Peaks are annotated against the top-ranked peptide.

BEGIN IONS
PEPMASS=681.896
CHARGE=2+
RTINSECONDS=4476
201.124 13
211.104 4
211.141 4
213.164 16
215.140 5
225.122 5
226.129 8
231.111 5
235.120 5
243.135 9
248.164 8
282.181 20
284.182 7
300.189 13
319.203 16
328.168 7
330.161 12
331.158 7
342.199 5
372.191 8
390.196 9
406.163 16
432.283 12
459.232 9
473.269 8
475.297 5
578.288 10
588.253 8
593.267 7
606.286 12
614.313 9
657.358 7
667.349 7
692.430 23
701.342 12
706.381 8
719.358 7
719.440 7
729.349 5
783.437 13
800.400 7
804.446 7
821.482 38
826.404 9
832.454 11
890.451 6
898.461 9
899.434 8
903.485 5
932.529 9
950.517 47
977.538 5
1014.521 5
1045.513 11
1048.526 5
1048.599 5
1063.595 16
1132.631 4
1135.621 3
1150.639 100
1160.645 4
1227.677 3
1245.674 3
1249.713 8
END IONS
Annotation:
- y10, 1150.639
- y8, 950.517
- y7, 821.482
- y6, 692.430
- b3-18, 282.181
- y9, 1063.595
- y3, 319.203
- internal EEF, 406.163
- internal SL, 201.124
- b3, 300.189
- y4, 432.283
- internal LE, 243.135
- y2, 248.164
- y11, 1249.713
- y7-17, 804.446
- internal LE-28, 215.140
- y10-18, 1132.631
Best match: LVSLEEFLIATK (99%)
PTMs: none
Formula: C64H107N13O19
Calculated monoisotopic mass: 1361.7806 Da
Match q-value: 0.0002
Neutral mass: 1361.777 Da

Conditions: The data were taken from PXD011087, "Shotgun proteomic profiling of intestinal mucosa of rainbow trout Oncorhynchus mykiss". Sample source (organism): Oncorhynchus mykiss. Experimental condition: material: posterior intestinal mucosa; treatment: Yersinia ruckeri biotype 2 (A7959-11) bath exposure; time: 3 days post exposure; extract: FASP tryptic digest. Cleavage enzyme: trypsin. Which instrument? TripleTOF 5600.